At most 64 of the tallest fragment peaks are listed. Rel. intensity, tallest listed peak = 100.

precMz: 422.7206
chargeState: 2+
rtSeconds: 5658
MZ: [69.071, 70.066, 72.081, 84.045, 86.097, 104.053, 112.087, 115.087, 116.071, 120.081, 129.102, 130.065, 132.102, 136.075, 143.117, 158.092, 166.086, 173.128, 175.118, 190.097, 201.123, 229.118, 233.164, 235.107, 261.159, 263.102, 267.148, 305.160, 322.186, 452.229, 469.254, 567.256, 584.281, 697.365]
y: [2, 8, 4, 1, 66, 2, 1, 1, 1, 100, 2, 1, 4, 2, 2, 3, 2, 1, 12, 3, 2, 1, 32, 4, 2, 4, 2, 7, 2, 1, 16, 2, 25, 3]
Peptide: FLGHENK (75%)
Assignments: 84.045 [imm E-H2O]; 86.097 [imm L/I]; 120.081 [imm F]; 129.102 [y1-H2O]; 233.164 [a2]; 261.159 [b2]; 567.256 [y5-NH3]; 584.281 [b5]; 697.365 [y6]

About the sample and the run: Species of origin: Danio rerio. Sample details: material: whole larvae; time: 6 days post fertilization. Digest: trypsin. Measured on Q Exactive.